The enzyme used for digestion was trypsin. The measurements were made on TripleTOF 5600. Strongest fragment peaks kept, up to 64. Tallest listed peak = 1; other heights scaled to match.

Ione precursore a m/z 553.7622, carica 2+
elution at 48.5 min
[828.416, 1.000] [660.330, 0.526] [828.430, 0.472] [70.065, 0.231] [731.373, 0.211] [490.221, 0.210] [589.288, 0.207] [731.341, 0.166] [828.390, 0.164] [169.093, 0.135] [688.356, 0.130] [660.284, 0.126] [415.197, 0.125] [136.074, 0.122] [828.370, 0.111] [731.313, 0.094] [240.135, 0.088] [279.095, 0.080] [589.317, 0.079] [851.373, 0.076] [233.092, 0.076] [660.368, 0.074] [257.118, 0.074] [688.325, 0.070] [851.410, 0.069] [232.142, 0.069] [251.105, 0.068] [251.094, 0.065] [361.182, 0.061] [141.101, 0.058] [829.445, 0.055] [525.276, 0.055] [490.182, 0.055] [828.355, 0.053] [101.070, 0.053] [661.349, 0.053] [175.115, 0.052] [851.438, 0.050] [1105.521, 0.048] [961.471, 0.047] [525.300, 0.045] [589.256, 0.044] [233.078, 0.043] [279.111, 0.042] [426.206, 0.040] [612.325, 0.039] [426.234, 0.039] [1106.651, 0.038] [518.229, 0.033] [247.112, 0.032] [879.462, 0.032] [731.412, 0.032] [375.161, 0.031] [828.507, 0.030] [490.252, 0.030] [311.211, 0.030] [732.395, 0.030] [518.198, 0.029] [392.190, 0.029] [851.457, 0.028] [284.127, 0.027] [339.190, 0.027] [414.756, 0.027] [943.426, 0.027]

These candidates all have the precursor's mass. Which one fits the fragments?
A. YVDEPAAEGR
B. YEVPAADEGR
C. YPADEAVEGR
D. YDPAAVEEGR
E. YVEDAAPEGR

Option: D; peptide: YDPAAVEEGR.

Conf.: 0.99
Fragment matches: P immonium (70.065); Y immonium (136.074); PA-CO internal (141.101); PA internal (169.093); y1 (175.115); y2 (232.142); PAA internal (240.135); a2 (251.105); b2 (279.095); DPA internal (284.127); y3 (361.182); y4 (490.221); b5 (518.229); y5 (589.288); y6 (660.330); y7 (731.373); y8 (828.416); y9 (943.426)